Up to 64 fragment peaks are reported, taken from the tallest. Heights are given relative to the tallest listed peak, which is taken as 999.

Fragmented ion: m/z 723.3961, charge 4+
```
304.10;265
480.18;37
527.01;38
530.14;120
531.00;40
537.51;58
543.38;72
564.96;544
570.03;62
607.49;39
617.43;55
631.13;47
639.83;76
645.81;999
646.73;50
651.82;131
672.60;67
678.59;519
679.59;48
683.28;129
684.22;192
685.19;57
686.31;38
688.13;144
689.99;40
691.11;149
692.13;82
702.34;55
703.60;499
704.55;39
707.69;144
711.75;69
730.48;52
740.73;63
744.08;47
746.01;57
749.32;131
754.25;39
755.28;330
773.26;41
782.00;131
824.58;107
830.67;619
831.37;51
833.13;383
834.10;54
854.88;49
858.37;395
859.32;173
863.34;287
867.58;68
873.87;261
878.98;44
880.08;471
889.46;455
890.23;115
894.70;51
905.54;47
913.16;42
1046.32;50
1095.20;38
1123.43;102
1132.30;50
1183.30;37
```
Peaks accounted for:
y2 +ER 304.10
y4 +PE 530.14
y5 +T 631.13
y7 +NL 858.37
y14++ 833.13
y16++ +K[+229.1629]S[+79.9663] 1095.20
b2 +[+229.1629]-K[+229.1629]D 702.34
b11+++ 678.59
b16+++ 863.34
y15-H3PO4++ 867.58
y16-H3PO4++ 1046.32
b4-H3PO4++ 564.96
b11-H3PO4+++ 645.81
b14-H3PO4++ 1132.30
b14-H3PO4+++ 755.28
b16-H3PO4+++ 830.67
y4 13C 531.00
y7 13C 859.32
Proposed sequence: [+229.1629]-K[+229.1629]DK[+229.1629]S[+79.9663]PVREPIDNLTPEER (very high, 99%)
Modifications: a TMT 6/10/11-plex tag on the N-terminus, a TMT 6/10/11-plex tag on K1, a TMT 6/10/11-plex tag on K3 and phosphorylation on S4 | Molecular formula: C114[13C]12H212N30[15N]3O41P | Precursor mass error: -0.6 ppm | Bond coverage: 6 of 17 | Source protein: RNA-binding protein 39 (RBM39, Q14498) | Precursor neutral mass: 2889.555 Da | Stretches of unproven order: K1-D2, K3-S4, P5-D11, N12-L13, P15-E16, E17-R18

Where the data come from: Source organism: Homo sapiens. Instrument of acquisition: Orbitrap Fusion. Fragment tolerance: 0.5 m/z.